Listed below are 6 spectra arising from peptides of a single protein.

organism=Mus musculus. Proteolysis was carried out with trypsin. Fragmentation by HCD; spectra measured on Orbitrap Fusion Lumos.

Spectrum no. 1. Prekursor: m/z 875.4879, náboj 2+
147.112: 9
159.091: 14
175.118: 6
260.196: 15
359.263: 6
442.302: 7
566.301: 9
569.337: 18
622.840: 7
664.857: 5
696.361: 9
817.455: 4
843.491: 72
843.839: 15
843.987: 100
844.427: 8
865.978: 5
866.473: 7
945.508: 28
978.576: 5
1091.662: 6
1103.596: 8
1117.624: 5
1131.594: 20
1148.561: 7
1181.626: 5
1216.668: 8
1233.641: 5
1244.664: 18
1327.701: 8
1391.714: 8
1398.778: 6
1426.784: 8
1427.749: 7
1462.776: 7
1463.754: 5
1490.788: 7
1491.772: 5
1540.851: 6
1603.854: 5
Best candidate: LRALDFTQWLM[+15.9949]VLK
Est. probability: 0.99
Assignments:
ion	m/z
y1	147.112
W immonium	159.091
y2	260.196
y3	359.263
y4-CH4SO	442.302
b9^2	566.301
b5	569.337
b10^2	622.840
b11^2	696.361
b7	817.455
prec-CH4SO^2	843.491
prec-CH4SO^2+i	843.987
prec-H2O^2	866.473
b8	945.508
a9	1103.596
b9	1131.594
y9	1181.626
b10	1244.664
b11	1391.714
b12-CH4SO	1426.784
y12-H2O	1462.776
y12-NH3	1463.754
b12	1490.788
b13	1603.854

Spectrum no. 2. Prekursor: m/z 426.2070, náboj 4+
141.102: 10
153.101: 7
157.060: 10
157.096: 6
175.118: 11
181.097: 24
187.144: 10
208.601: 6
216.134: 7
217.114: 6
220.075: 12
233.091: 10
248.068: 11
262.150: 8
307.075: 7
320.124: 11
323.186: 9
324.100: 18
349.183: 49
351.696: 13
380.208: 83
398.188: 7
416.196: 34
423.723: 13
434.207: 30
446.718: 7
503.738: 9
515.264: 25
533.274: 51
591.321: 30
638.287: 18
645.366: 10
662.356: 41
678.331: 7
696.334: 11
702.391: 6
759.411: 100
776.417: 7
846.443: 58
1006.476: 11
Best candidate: KSMSVYC[+57.0215]SPAK[+114.0429]SSR
Est. probability: 0.99
Assignments:
ion	m/z
y1	175.118
b4-H2O^2	208.601
b2	216.134
internal C[+57.0215]S-CO	220.075
internal C[+57.0215]S	248.068
y2	262.150
internal YC[+57.0215]	324.100
y3	349.183
y6^2	380.208
b4-H2O	416.196
y7^2	423.723
b4	434.207
y8^2	503.738
b5-H2O	515.264
b5	533.274
y4	591.321
y5	662.356
y11^2	678.331
b6	696.334
y6	759.411
y7	846.443
y8	1006.476

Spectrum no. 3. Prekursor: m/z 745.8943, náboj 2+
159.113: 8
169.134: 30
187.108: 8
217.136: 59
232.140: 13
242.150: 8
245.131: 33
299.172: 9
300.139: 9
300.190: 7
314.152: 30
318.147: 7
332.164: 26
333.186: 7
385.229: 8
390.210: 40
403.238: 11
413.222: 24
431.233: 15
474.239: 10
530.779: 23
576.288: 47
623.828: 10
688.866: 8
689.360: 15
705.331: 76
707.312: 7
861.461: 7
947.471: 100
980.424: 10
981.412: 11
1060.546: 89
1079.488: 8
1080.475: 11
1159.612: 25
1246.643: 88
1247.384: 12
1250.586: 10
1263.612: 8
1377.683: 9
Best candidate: IMSVIK[+114.0429]EWGTGR
Est. probability: 0.99
Assignments:
ion	m/z
internal SV-CO	159.113
internal SV	187.108
a2	217.136
y2	232.140
b2	245.131
internal MSV-H2O	300.139
internal SVI	300.190
b3-H2O	314.152
internal MSV	318.147
b3	332.164
y3	333.186
y4	390.210
a4	403.238
b4-H2O	413.222
b4	431.233
y7^2	474.239
y8^2	530.779
y5	576.288
y10^2	623.828
y11^2	689.360
y6	705.331
y7	947.471
y8	1060.546
y9	1159.612
y10	1246.643
y11	1377.683
Probable second peptide in the scan: LQGIVSWGSGC[+57.0215]AQK [z=2] - b2 242.150, b3 299.172, y7 707.312, y9 980.424, y10 1079.488

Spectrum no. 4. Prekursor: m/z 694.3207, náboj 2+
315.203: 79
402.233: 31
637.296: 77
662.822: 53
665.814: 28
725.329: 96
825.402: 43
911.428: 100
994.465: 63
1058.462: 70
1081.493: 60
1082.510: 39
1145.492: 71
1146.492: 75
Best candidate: K[+114.0429]SM[+15.9949]SVYC[+57.0215]SPAK
Est. probability: 0.99
Assignments:
ion	m/z
y3	315.203
y4	402.233
y6	725.329
y8	911.428
y9-CH4SO	994.465
y9	1058.462
y10-CH4SO	1081.493
y10	1145.492
y10+i	1146.492

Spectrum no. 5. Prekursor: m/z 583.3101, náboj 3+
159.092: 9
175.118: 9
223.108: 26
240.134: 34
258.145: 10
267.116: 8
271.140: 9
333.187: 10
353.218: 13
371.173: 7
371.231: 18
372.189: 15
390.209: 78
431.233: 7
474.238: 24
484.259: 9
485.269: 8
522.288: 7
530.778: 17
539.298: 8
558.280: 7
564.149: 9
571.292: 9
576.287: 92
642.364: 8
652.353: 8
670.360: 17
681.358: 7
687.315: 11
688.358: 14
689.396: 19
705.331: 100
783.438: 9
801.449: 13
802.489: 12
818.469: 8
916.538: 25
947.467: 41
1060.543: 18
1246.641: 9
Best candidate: EKIMSVIK[+114.0429]EWGTGR
Est. probability: 0.99
Assignments:
ion	m/z
W immonium	159.092
y1	175.118
b2-H2O	240.134
b2	258.145
y3	333.187
b3-H2O	353.218
b3	371.231
internal K[+114.0429]E	372.189
y4	390.209
internal IMSV	431.233
y7^2	474.238
b4-H2O	484.259
internal IK[+114.0429]E	485.269
y8^2	530.778
y5-H2O	558.280
b5-H2O	571.292
y5	576.287
b6-H2O	670.360
y6-H2O	687.315
b6	688.358
y6	705.331
b7-H2O	783.438
b7	801.449
y7	947.467
y8	1060.543
y10	1246.641

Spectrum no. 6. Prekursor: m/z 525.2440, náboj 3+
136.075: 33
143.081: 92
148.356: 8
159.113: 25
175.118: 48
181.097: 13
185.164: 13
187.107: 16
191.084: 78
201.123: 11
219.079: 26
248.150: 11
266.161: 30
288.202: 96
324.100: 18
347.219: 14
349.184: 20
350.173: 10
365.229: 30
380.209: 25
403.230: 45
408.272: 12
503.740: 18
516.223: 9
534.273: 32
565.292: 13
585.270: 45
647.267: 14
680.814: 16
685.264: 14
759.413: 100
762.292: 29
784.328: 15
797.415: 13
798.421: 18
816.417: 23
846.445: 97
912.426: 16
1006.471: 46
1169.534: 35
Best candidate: SMSVYC[+57.0215]SPAK[+114.0429]SSR
Est. probability: 0.99
Assignments:
ion	m/z
Y immonium	136.075
internal SV-CO	159.113
y1	175.118
internal SV	187.107
a2	191.084
b2	219.079
internal YC[+57.0215]	324.100
y3	349.184
internal SVY	350.173
y6^2	380.209
y8^2	503.740
y9^2	585.270
y6	759.413
y7	846.445
y8	1006.471
y9	1169.534

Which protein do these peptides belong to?
Sarcoplasmic/endoplasmic reticulum calcium ATPase 1 (Atp2a1, Q8R429).

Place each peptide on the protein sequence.
KSMSVYCSPAK (492-502), KSMSVYCSPAKSSR (492-505), SMSVYCSPAKSSR (493-505), EKIMSVIKEWGTGR (543-556), IMSVIKEWGTGR (545-556), LRALDFTQWLMVLK (959-972).

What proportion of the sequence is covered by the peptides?
Of 994 residues, they cover 42 (4%).